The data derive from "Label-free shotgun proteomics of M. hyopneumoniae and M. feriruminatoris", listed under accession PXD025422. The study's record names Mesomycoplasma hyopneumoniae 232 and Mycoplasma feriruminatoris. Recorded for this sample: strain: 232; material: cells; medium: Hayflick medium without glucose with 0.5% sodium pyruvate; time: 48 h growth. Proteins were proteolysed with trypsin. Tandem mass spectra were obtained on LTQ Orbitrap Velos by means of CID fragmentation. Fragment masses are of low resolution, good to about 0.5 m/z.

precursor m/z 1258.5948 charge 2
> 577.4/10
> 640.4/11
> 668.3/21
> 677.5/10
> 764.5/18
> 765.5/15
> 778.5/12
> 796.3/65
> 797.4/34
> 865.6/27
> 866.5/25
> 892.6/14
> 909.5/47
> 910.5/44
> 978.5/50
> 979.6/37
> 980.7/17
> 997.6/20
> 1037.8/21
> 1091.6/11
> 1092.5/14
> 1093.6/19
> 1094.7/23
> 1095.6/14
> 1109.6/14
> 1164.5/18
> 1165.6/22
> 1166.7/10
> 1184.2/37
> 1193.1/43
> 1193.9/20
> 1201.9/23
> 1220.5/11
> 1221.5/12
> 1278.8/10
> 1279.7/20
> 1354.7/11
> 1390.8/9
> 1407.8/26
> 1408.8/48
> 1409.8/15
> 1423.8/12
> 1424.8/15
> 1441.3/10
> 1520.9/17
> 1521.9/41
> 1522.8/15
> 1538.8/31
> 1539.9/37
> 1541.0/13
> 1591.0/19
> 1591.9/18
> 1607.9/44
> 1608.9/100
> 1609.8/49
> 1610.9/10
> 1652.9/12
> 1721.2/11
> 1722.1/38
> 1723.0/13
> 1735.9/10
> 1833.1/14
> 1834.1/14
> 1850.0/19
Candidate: DQAESHQISLENADLTSTNSVEK
Reliability: near certain, 99%
Other possibilities: -
PTMs: none
Theoretical neutral mass: 2515.1674 Da
Cleavages seen: 12 of 22
From protein: ATPase dynein-related AAA domain-containing protein (mhp696, Q5ZZL2)
Location: 345-367
Neutral mass: 2515.175 Da
Order taken from the database: D1-H6, T18-K23
Peak annotations: 677.5 (y6+), 764.5 (y7+ +S), 865.6 (y8+ +T), 978.5 (y9+ +L), 1093.6 (y10+ +D), 1164.5 (y11+ +A), 1278.8 (y12+ +N), 1407.8 (y13+ +E), 1520.9 (y14+ +L), 1607.9 (y15+ +S), 668.3 (b6+), 796.3 (b7+ +Q), 909.5 (b8+ +I), 1109.6 (b10+ +SL), 1423.8 (b13+ +ENA), 1538.8 (b14+ +D), 1091.6 (b10-H2O+), 1092.5 (b10-NH3+), 1221.5 (b11-NH3+), 1735.9 (b16-NH3+), 797.4 (b7+ M+1), 979.6 (y9+ M+1), 1539.9 (b14+ M+1)